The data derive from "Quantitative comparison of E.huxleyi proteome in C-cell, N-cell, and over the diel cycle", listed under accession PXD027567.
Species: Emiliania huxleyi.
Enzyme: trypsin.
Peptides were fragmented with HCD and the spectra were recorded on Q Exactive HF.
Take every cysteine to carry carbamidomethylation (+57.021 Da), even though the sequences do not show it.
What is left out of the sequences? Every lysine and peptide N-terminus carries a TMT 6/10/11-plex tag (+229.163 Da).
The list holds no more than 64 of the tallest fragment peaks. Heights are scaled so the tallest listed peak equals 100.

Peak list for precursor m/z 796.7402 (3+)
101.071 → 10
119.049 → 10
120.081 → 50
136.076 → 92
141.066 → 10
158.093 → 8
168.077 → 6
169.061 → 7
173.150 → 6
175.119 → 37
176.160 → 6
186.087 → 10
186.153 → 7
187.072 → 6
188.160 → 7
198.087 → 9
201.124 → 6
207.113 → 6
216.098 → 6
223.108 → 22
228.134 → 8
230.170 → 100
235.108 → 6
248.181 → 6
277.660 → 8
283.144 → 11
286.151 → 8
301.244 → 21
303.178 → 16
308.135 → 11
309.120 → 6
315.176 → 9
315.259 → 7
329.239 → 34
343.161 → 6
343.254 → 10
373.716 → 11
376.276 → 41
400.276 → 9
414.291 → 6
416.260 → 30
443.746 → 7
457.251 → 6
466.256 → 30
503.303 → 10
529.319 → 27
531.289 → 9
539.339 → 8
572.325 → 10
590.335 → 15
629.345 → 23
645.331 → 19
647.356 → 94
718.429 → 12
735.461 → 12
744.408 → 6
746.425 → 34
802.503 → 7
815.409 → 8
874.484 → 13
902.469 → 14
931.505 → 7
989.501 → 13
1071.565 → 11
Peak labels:
175.119 → y1
303.178 → y2
416.260 → y3
531.289 → y4
645.331 → y5
902.469 → y8
989.501 → y9
329.239 → b1
503.303 → b3
590.335 → b4
647.356 → b5
746.425 → b6
874.484 → b7
931.505 → b8
158.093 → y1-17
286.151 → y2-17
572.325 → b4-18
629.345 → b5-18
1071.565 → b10-18
301.244 → a1
718.429 → a6
186.087 → int QG
198.087 → int GAS-18
201.124 → int SI
207.113 → int FS-28
216.098 → int GAS
228.134 → int VQ
235.108 → int FS
343.161 → int IND
101.071 → Imm-Q
120.081 → Imm-F
136.076 → Imm-Y
230.170 → cleaved tag
Likeliest peptide: VSSSGVQGASYFSGSINDIQR
Certainty: confident, 99%
Competing matches: none
Modified residues: only the fixed ones
Theoretical neutral mass: 2387.1920 Da
Matched intensity: 69%
Cleavages seen: 14 of 20
Neutral mass: 2387.199 Da